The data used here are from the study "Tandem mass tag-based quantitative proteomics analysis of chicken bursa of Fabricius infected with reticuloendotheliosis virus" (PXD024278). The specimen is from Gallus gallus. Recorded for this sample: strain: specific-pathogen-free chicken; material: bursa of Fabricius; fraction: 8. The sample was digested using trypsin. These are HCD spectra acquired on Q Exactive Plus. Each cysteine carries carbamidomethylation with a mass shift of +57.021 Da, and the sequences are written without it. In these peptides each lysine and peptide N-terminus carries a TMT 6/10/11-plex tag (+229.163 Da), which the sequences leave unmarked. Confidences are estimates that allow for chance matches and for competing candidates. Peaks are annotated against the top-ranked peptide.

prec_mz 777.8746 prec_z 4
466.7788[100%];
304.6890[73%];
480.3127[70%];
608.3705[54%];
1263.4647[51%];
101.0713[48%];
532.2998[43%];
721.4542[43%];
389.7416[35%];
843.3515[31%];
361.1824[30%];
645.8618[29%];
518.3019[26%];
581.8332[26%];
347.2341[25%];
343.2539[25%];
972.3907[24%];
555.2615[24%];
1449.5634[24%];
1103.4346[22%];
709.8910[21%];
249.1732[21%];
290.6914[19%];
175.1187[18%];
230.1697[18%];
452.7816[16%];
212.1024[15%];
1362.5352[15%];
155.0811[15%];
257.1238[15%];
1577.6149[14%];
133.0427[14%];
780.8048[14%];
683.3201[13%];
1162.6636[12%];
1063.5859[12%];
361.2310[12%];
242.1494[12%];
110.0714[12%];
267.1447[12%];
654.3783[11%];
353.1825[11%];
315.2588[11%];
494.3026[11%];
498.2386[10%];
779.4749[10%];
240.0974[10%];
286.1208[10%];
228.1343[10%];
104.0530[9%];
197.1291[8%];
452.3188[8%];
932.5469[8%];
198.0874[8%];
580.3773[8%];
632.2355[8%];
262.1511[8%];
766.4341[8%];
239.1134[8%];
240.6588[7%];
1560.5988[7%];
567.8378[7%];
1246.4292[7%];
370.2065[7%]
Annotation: 175.1187: y1, 361.1824: y3, 498.2386: y4, 555.2615: y5, 683.3201: y6, 843.3515: y7, 972.3907: y8, 1103.4346: y9, 1263.4647: y10, 632.2355: y10 2+, 1362.5352: y11, 1449.5634: y12, 1577.6149: y13, 343.2539: b1, 480.3127: b2, 240.6588: b2 2+, 608.3705: b3, 304.6890: b3 2+, 721.4542: b4, 361.2310: b4 2+, 389.7416: b5 2+, 932.5469: b7, 466.7788: b7 2+, 1063.5859: b8, 532.2998: b8 2+, 1162.6636: b9, 581.8332: b9 2+, 645.8618: b10 2+, 709.8910: b11 2+, 766.4341: b12 2+, 1246.4292: y10-NH3, 1560.5988: y13-NH3, 780.8048: y13-NH3 2+, 315.2588: a1, 452.3188: a2, 580.3773: a3, 155.0811: int(GP), 212.1024: int(GPG), 228.1343: int(VQ), 242.1494: int(QI), 257.1238: int(QQ), 286.1208: int(PGM), 370.2065: int(QQI), 101.0713: imm(Q), 104.0530: imm(M), 110.0714: imm(H), 133.0427: imm(C(cam)), 230.1697: cleaved tag
ID: IHQIGPGMVQQIQSVCMECQGHGER
Estimated confidence: 99%
PTMs: only the fixed ones
Chemical formula: C125[13C]4H211N40[15N]O40S4
Calculated monoisotopic mass: 3107.4724 Da
Explained intensity: 84%
Measured neutral mass: 3107.469 Da